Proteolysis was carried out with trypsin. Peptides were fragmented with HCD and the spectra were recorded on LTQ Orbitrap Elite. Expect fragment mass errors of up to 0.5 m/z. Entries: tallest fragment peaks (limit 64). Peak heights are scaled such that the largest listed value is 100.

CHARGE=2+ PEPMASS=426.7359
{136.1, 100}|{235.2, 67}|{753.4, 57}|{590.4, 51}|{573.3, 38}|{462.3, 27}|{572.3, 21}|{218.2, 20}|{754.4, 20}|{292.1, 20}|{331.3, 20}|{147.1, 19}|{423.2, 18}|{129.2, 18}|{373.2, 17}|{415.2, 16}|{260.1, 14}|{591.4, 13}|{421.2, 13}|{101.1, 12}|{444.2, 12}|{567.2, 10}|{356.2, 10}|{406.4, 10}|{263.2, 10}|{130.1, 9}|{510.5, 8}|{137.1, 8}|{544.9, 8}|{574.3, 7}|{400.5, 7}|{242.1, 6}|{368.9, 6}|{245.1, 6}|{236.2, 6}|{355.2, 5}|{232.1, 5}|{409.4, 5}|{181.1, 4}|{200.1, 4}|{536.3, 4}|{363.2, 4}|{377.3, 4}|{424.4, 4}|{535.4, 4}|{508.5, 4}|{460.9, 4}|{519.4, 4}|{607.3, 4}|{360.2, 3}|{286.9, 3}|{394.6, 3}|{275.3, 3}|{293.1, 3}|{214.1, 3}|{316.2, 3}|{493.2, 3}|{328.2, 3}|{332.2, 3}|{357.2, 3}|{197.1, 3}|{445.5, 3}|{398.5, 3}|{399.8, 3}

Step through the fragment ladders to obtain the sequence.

The precursor, m/z 426.7359 with charge state 2+, has neutral mass 851.457 Da.

We read the y series from the C-terminus, starting from water plus a proton (19.018):
y1 147.1: +128.1 = K/Q
y2 218.2: +71.1 = A
y3 331.3: +113.1 = L/I
y4 462.3: +131.0 = M
y5 590.4: +128.1 = K/Q
y6 753.4: +163.0 = Y
From the final y ion to the whole peptide (MH+): 99.1 = V

VYQMLAK is the matched peptide, and its calculated mass is 851.458 Da. Note that the steps do not separate L from I or K from Q.

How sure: confident, 99%
Peak identities: {"129.2": "y1-H2O", "136.1": "Imm-Y", "147.1": "y1", "200.1": "y2-H2O", "218.2": "y2", "235.2": "a2", "245.1": "b2-H2O", "263.2": "b2", "331.3": "y3", "363.2": "a3", "373.2": "b3-H2O", "377.3": "y6++", "462.3": "y4", "572.3": "y5-H2O", "573.3": "y5-NH3", "574.3": "y5-NH3 iso1", "590.4": "y5", "591.4": "y5 iso1", "753.4": "y6", "754.4": "y6 iso1"}